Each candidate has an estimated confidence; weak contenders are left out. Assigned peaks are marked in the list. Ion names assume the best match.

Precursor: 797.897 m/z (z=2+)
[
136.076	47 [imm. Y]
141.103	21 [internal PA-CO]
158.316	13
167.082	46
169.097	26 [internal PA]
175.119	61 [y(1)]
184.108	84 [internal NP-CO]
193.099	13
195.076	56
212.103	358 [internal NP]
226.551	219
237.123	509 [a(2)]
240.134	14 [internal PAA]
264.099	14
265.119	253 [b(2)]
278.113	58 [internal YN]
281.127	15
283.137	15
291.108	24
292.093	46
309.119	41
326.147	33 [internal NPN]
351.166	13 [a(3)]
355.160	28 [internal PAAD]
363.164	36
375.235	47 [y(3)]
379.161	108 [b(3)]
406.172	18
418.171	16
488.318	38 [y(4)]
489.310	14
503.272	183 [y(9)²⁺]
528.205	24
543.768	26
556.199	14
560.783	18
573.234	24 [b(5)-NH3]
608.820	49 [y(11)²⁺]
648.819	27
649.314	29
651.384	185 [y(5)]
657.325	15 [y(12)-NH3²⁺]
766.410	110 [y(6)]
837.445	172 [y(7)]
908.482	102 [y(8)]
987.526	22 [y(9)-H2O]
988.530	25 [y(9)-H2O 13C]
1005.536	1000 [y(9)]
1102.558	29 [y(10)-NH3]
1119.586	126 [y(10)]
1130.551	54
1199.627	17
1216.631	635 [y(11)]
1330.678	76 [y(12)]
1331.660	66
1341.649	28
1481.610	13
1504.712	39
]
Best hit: TYNPNPAADYLTVR - 99%
Chemical formula: C71H107N19O23
Share of listed intensity explained: 83%
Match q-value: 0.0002
Measured neutral mass: 1593.779 Da

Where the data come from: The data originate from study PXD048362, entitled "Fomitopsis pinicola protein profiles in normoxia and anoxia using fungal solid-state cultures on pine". Derived from Fomitopsis pinicola. Proteins were proteolysed with trypsin. The spectra were recorded on Orbitrap Exploris 480.